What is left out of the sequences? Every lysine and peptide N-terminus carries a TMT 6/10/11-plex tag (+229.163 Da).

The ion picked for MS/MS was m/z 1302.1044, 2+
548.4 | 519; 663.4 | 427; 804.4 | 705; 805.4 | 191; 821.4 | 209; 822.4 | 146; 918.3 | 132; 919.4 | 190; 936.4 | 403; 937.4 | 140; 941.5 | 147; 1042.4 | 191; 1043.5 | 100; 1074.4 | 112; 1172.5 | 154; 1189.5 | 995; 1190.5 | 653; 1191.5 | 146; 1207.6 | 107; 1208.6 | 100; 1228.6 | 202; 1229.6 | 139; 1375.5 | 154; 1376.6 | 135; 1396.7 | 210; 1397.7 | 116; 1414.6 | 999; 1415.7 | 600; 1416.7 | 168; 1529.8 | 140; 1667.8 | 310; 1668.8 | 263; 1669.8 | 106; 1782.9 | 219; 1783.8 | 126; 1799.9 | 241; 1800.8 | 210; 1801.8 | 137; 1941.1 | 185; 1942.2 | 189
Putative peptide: QYANDN[Ammonia-loss]GVDGEWTYDDATK, probability 30%; else QYAN[Ammonia-loss]DNGVDGEWTYDDATK, probability 25%; else Q[Ammonia-loss]YANDNGVDGEWTYDDATK, probability 15%
The site of the modification is ambiguous.
Precursor neutral mass: 2602.194 Da
Explained peaks (top candidate): 548.4 (y3); 663.4 (y4); 804.4 (b5-NH3); 805.4 (b5-NH3 iso1); 821.4 (b5); 918.3 (b6); 941.5 (y6); 1042.4 (y7 or y17^2+); 1074.4 (b8); 1172.5 (b9-NH3); 1189.5 (b9); 1190.5 (b9 iso1); 1228.6 (y8); 1229.6 (y8 iso1); 1375.5 (b11); 1376.6 (b11 iso1); 1396.7 (y10-H2O); 1397.7 (y10-H2O iso1); 1414.6 (y10); 1415.7 (y10 iso1); 1529.8 (y11); 1782.9 (y14); 1783.8 (y14 iso1)

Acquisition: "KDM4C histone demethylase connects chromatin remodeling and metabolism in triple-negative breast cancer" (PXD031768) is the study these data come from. The sample material stems from Homo sapiens. Recorded for this sample: extract: KDM4C chromatin immunoprecipitation (RIME). Proteins were digested with trypsin. Acquired on LTQ Orbitrap Velos with CID. The fragment scans are low resolution (about ±0.5 m/z).